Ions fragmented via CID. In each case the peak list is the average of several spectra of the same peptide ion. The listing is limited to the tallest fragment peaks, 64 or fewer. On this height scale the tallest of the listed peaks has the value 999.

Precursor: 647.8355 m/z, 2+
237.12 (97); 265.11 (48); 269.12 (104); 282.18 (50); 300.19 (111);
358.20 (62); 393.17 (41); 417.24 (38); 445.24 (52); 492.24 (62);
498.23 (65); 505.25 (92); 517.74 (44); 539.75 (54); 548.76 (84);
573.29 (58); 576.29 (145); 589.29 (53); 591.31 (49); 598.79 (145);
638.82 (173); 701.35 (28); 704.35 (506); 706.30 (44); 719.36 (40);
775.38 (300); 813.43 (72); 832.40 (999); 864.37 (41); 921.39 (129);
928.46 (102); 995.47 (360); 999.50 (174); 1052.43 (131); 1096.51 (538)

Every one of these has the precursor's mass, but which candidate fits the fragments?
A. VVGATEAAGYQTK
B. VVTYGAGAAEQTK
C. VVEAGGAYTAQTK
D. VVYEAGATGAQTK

It's B: VVTYGAGAAEQTK. Count the b and y ions that match: 2 for A, 12 for B, 2 for C and 2 for D.

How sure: 99%
Ion assignments: 237.12: internal TY-28, 265.11: internal TY, 282.18: b3-18, 300.19: b3, 358.20: y3-18, 393.17: internal TYGA, 445.24: b4-18, 498.23: y10(2+), 505.25: y4, 539.75: y11-18(2+), 548.76: y11(2+), 573.29: b6-18, 576.29: y5, 589.29: y12-18(2+), 591.31: b6, 638.82: p-18(2+), 701.35: b8-18, 704.35: y7, 719.36: b8, 775.38: y8, 832.40: y9, 995.47: y10, 1096.51: y11